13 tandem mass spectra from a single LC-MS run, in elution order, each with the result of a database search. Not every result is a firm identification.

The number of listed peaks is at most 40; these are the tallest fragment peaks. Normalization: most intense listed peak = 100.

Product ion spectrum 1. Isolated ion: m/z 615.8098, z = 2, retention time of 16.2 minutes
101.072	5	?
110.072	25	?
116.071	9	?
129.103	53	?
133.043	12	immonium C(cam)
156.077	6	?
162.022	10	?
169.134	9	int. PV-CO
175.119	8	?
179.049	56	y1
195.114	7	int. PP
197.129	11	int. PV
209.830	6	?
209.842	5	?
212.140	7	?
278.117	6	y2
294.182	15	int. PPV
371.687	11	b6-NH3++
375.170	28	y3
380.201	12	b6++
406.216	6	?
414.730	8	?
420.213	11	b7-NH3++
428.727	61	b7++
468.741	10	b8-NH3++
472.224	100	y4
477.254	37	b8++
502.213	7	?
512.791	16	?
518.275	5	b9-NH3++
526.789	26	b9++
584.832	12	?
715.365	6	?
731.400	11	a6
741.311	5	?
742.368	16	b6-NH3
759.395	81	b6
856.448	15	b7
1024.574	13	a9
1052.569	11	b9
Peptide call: KVRC[+57.0215]TNPPVC[+57.0215] (0.90)
Mass error: +3.4 ppm
Order not shown by the fragments: K1-N6

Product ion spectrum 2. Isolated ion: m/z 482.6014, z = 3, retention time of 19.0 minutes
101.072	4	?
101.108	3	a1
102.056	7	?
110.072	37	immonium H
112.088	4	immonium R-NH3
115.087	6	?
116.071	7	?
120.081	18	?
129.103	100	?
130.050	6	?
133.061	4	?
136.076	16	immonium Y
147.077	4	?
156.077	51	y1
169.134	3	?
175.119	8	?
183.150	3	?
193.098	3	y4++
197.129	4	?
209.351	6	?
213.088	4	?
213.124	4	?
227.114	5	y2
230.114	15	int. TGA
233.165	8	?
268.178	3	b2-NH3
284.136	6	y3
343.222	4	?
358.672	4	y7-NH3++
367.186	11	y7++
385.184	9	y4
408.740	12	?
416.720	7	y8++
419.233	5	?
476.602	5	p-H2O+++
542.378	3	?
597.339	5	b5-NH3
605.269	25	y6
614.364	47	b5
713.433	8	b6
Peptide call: KRLTDVKGYTGAH (0.99)
Mass error: +2.6 ppm
Order not shown by the fragments: K1-D5, G8-Y9

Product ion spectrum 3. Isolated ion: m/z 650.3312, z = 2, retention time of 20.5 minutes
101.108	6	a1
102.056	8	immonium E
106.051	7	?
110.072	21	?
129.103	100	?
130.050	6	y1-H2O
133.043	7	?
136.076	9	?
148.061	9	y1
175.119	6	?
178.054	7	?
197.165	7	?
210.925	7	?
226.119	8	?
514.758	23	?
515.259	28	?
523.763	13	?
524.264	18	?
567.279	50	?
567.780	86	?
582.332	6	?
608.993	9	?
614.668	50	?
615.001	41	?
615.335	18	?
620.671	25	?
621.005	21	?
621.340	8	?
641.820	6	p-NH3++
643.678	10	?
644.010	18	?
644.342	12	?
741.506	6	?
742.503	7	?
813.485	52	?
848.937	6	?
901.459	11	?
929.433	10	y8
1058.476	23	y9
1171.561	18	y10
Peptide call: KLENVRPDEAE (0.90)
Mass error: +0.9 ppm
Order not shown by the fragments: N4-A10

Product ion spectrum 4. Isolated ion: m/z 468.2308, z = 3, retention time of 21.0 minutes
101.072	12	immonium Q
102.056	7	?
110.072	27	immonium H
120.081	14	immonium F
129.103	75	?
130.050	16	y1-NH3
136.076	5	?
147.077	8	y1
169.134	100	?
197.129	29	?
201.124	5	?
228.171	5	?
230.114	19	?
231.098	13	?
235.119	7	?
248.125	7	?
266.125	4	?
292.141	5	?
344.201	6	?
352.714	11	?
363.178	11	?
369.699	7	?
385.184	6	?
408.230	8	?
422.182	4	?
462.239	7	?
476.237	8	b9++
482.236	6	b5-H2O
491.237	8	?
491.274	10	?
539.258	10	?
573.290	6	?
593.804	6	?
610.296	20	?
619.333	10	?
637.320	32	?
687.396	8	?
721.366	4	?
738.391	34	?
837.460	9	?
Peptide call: KAGDQSQVHFASQ (0.60)

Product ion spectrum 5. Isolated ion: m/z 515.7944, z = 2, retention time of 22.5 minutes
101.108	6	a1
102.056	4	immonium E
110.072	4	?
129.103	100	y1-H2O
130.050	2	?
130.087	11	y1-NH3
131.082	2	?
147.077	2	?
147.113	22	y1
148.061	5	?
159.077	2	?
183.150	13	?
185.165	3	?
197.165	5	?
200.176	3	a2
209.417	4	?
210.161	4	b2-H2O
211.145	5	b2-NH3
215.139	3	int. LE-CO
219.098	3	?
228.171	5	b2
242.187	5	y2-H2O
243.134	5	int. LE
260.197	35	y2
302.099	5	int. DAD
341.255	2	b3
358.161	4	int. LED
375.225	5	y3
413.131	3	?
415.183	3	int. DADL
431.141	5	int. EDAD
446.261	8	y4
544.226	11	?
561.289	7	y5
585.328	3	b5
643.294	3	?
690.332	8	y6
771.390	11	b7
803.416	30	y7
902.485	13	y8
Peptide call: KVLEDADLK (0.99)
Mass error: +3.5 ppm
Order not shown by the fragments: none

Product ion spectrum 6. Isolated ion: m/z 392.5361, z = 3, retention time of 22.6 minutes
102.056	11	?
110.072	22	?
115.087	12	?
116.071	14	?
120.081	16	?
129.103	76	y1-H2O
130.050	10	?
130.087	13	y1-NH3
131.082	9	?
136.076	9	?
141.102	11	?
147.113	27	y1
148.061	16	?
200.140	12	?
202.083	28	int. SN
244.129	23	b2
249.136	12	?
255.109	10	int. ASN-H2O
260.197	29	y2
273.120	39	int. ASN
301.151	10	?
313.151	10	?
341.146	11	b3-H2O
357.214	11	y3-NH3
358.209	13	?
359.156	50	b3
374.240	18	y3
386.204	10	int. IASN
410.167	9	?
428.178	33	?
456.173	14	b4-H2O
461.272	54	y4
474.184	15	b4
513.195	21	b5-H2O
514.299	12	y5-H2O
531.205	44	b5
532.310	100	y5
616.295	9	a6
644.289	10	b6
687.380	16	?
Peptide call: KDDDGIASNLK (0.99)
Mass error: +3.0 ppm
Order not shown by the fragments: K1-D2

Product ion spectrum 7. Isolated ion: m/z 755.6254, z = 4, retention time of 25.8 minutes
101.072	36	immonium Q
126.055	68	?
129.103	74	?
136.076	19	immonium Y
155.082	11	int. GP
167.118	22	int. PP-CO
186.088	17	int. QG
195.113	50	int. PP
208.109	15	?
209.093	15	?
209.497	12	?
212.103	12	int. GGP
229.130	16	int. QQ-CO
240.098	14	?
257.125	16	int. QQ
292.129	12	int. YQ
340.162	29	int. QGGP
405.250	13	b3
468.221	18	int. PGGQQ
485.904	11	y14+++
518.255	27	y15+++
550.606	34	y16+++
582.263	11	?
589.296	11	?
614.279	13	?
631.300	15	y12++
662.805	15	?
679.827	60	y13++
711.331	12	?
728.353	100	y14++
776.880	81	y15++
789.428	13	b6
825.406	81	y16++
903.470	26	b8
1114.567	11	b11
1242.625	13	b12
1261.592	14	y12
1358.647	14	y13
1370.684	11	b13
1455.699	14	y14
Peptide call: KLYQQQGGPGGQQPPPPPGGEKDSSKDEL (0.90)
Mass error: +1.4 ppm
From protein: Uncharacterized protein (BOX15_Mlig032526g1, A0A267FBX4)
Organism: Macrostomum lignano
Order not shown by the fragments: K1-Y3, P9-G11, P18-L29

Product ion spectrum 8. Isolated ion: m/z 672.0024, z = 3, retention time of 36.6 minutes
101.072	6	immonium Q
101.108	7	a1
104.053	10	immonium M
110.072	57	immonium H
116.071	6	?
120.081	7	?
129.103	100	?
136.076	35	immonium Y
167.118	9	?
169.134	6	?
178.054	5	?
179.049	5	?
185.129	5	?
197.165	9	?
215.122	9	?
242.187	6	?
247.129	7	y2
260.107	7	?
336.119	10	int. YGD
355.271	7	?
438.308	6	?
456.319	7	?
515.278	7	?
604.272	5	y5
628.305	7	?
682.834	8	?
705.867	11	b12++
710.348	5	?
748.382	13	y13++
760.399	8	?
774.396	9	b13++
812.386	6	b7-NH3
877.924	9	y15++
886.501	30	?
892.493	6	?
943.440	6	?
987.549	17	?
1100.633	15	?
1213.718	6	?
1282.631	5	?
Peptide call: KMMQPGRPLLEEHYGDL (0.90)
Mass error: +2.1 ppm
Order not shown by the fragments: K1-M2, M3-Q4, P5-E12, Y14-G15, D16-L17
Further peaks fit a co-eluting peptide: KLITPSVVSERL (2+, m/z 671.41): 242.187 = b2 | 355.271 = b3 | 456.319 = b4 | 886.501 = y8 | 987.549 = y9 | 1100.633 = y10 | 1213.718 = y11

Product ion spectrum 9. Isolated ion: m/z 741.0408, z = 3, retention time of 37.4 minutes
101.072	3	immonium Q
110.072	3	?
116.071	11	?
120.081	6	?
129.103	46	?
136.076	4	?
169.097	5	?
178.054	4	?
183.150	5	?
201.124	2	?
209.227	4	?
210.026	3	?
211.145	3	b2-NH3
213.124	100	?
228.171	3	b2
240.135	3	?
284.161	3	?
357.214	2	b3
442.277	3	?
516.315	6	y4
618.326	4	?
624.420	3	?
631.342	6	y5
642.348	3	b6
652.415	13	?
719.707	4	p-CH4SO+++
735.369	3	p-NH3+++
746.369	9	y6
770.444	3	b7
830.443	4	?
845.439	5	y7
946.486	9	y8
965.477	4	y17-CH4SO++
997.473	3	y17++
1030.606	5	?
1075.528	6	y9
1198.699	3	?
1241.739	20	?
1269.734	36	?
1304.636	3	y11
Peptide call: KVEGDLKM[+15.9949]TQETVDDLERV (0.99)
Mass error: +2.8 ppm
Order not shown by the fragments: K1-V2, G4-L6, T9-Q10, L16-V19

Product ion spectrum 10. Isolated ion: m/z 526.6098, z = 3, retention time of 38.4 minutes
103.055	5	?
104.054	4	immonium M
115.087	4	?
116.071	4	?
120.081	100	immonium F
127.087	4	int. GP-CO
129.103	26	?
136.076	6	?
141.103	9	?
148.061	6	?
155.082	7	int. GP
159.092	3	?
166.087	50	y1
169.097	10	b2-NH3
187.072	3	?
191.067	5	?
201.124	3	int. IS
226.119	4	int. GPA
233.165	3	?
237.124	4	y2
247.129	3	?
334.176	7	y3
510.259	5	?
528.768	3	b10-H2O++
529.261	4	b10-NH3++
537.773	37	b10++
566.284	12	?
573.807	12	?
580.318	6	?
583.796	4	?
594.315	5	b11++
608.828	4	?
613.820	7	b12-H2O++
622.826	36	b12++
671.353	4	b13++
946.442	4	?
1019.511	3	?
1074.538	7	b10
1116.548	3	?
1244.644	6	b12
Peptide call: KGQGRISTMDLGPAF (0.90)
Mass error: +2.8 ppm
Order not shown by the fragments: K1-D10

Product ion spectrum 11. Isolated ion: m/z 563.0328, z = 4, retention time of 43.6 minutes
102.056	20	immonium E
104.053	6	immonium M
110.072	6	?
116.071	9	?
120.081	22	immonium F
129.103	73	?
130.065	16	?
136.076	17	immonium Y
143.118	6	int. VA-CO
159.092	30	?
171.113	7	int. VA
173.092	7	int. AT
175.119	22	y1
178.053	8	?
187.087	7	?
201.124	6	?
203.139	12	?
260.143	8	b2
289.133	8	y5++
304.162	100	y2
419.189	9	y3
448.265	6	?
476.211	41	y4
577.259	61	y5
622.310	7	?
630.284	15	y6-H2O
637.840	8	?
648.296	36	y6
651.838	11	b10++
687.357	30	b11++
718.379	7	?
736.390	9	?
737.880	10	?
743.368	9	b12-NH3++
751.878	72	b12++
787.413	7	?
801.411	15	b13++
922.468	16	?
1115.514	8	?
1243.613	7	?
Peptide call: KMKGDYFRYLAEVATGDER (0.99)
Mass error: +3.3 ppm
Order not shown by the fragments: K1-M2, K3-L10

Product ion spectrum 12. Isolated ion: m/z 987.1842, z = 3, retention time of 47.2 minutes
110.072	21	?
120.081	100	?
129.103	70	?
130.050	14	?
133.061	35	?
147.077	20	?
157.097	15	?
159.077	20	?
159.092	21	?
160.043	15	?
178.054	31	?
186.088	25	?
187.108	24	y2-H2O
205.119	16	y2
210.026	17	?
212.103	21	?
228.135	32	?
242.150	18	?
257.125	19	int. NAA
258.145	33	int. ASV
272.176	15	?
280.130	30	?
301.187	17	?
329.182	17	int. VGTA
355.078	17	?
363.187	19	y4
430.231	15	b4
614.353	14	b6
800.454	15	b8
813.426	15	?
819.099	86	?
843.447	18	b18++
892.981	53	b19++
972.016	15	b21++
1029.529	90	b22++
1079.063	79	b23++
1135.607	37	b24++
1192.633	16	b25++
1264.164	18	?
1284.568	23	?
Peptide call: KSVDLASVGTASGADGRIVSADVLNAAATGVS (0.90)
Mass error: +1.7 ppm
Order not shown by the fragments: K1-D4, L5-A6, S7-V8, G9-I18, S20-A21, T29-G30, V31-S32

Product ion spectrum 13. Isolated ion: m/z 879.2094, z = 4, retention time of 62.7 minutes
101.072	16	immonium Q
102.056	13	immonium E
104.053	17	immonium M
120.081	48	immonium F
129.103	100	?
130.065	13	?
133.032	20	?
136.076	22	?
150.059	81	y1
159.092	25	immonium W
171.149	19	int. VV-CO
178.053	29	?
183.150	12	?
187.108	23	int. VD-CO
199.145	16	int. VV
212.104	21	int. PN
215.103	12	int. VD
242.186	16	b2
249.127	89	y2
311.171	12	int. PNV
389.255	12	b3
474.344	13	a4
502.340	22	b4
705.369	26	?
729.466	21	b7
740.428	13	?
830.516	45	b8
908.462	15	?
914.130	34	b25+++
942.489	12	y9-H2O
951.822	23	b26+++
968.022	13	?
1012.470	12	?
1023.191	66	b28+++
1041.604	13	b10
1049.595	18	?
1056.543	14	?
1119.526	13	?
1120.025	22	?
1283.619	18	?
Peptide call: KLFIGGLTPNVTEDDLKGHFGQWGELVDVVVM (0.90)
Mass error: +2.0 ppm
Order not shown by the fragments: K1-L2, G5-L7, P9-N10, V11-E25, V27-D28

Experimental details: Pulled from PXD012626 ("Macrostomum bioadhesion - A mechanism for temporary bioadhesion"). The sample under study is from Macrostomum lignano. Experimental condition: strain: DV1; material: tail tissue; extract: deglycosylated. The protein sample was treated with Lys-N for digestion. Instrument: Q Exactive; fragmentation: HCD.